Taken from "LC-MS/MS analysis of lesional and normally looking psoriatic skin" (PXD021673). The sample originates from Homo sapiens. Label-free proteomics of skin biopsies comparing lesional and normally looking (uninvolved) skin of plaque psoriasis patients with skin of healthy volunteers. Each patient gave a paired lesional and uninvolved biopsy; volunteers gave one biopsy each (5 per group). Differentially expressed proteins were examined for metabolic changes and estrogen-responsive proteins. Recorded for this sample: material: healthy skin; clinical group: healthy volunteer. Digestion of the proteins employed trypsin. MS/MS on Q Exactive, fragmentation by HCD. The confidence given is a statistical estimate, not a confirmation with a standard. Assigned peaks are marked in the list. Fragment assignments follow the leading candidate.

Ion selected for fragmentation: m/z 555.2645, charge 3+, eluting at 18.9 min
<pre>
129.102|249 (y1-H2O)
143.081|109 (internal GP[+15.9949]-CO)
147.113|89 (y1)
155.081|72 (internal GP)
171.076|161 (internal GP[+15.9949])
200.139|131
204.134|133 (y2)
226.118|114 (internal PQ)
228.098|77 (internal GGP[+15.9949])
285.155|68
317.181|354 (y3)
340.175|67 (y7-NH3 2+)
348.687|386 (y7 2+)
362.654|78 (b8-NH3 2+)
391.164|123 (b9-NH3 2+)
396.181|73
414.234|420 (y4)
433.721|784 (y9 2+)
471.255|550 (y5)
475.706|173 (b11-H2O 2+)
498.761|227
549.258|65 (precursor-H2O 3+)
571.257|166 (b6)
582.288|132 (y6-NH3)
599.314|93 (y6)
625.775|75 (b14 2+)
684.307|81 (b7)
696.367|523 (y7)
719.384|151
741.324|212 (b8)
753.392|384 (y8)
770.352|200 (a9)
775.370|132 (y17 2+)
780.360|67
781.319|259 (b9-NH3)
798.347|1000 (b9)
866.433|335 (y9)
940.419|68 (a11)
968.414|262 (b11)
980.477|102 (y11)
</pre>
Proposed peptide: NGERGGP[+15.9949]GGP[+15.9949]GPQGPP[+15.9949]GK, probability 90%
Chemical formula: C67H106N24O26
Calculated monoisotopic mass: 1662.7710 Da
Precursor mass error: +0.4 ppm
Intensity explained: 92%
Neutral mass: 1662.772 Da